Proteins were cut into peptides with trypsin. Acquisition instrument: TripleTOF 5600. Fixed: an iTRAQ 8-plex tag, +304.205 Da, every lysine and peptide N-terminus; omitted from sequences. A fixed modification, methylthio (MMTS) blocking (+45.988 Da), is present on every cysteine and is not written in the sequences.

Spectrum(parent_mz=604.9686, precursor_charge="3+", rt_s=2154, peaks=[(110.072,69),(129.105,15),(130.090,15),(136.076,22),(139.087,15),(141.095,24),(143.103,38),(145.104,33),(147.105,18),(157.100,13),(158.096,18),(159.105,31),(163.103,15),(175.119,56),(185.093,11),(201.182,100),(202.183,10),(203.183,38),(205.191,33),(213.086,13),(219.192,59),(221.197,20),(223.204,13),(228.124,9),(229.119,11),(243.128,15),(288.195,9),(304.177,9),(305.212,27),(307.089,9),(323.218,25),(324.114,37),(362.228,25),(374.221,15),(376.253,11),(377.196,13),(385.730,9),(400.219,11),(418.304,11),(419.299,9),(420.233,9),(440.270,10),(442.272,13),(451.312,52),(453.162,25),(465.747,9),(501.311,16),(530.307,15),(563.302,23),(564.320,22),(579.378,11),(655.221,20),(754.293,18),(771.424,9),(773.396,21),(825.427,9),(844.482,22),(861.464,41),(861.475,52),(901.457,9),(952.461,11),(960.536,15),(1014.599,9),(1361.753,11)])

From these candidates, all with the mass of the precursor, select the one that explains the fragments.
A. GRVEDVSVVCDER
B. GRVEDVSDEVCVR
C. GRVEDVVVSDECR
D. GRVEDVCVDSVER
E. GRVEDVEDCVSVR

Select C (GRVEDVVVSDECR).

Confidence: secure
Matched peaks: 175.119 (y1), 305.212 (intact tag), 307.089 (y2-NH3), 324.114 (y2), 362.228 (b1), 453.162 (y3), 501.311 (b2-NH3), 530.307 (b7(2+)), 655.221 (y5), 754.293 (y6), 861.475 (b5), 960.536 (b6)